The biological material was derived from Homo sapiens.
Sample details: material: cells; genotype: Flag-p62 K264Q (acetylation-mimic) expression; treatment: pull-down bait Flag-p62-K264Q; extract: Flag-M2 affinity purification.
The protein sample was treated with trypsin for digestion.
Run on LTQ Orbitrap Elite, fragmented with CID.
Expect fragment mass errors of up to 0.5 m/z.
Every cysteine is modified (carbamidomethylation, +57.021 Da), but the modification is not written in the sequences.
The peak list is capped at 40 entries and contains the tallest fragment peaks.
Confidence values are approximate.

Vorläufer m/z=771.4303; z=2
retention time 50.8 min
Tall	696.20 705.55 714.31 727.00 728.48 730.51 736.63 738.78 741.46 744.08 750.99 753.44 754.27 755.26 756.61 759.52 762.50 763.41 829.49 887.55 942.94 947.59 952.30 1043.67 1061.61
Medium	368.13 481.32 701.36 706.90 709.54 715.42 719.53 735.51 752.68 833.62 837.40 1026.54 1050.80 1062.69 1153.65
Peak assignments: y11 at 1061.61, y10 at 947.59, y7 at 705.55, b3 at 368.13, y9 at 833.62, y14++ at 701.36, b6 at 709.54, b4 at 481.32, y11 iso1 at 1062.69, b8 at 837.40
Best candidate: (+27.99)-LLLINNAGSLGDVSK - 80%; else something else - 20%
Neutral mass: 1540.846 Da